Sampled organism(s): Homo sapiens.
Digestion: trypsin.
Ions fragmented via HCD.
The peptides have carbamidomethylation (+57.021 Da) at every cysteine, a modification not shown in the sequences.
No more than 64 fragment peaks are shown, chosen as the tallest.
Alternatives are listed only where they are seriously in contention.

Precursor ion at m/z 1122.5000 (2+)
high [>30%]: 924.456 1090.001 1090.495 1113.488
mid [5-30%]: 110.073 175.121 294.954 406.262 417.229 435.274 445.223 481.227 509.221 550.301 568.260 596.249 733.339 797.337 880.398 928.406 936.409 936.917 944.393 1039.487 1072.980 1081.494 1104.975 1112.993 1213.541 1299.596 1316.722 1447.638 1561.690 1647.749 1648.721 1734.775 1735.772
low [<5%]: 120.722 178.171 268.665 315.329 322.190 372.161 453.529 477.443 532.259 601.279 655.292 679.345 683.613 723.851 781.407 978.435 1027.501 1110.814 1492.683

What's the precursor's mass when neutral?
2242.985 Da. Working: subtract the proton mass 1.00728 from the m/z, then multiply by 2.

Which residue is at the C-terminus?
Arginine [R].

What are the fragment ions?
  175.12 y1 +R
  322.19 y2 +F
  435.27 y3 +L
  550.30 y4 +D
  679.35 y5 +E
  924.46 y8 +GST
  1299.60 y12
  1647.75 y15 +SNF
  1734.78 y16 +S
  936.41 y17++ +H
  928.41 b8-NH3
  1113.49 precursor-H2O++
  110.07 immonium H
  936.92 y17++ 13C

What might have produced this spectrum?
QLMHSSNFSSSNGSTEDLFR
Confidence in the match: 90%
Competing matches: none close

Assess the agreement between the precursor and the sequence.
m/z (calc) = 1122.5029; error = -2.6 ppm.